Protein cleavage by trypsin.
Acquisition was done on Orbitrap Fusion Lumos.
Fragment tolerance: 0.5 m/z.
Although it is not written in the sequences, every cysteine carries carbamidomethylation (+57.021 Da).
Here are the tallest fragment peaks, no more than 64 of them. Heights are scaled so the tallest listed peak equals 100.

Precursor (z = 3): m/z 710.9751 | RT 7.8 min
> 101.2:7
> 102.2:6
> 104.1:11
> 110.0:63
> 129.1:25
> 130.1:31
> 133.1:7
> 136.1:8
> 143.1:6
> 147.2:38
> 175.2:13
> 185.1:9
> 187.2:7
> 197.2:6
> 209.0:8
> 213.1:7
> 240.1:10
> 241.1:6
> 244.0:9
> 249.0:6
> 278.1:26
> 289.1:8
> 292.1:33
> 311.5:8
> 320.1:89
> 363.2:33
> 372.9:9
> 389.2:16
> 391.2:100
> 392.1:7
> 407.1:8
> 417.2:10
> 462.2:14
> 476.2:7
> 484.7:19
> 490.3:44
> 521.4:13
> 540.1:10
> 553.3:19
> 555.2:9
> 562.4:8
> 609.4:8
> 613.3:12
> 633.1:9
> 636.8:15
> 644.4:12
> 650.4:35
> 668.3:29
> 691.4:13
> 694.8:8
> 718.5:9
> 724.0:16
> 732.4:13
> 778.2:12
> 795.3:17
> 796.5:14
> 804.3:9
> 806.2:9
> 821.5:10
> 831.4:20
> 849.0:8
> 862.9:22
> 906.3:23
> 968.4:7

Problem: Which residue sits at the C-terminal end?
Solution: The residue is lysine (K).

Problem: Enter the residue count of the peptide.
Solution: 17 residues.

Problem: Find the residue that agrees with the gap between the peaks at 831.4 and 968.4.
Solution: The two peaks differ by 137.0; this matches histidine (H), residue mass 137.1.

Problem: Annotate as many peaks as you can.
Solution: [(147.2, "y1"), (278.1, "y2"), (407.1, "y3"), (521.4, "y4"), (668.3, "y5"), (831.4, "y6"), (968.4, "y7"), (484.7, "y7^2"), (613.3, "y9^2"), (821.5, "y12^2"), (320.1, "b3"), (391.2, "b4"), (490.3, "b5"), (778.2, "b7"), (862.9, "b14^2"), (129.1, "y1-H2O"), (130.1, "y1-NH3"), (292.1, "a3"), (363.2, "a4"), (462.2, "a5"), (650.4, "b6 or y15^3"), (732.4, "b12^2 or y11-H2O^2"), (906.3, "b8 or y14^2"), (104.1, "imm. M"), (110.0, "imm. H"), (136.1, "imm. Y"), (392.1, "b4+i")]

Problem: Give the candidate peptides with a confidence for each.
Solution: (-17.03)-QAHAVCQQEQHYFNEMK [very high, 99%]

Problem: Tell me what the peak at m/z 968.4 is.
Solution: Ion: y7. m/z: 968.4. Corresponds to the last 7 residues (HYFNEMK), charge 1+.

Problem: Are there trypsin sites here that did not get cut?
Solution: None present.

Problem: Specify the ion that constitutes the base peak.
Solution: The ion observed at m/z 391.2 is b4. It represents the first 4 residues (QAHA), charge 1+.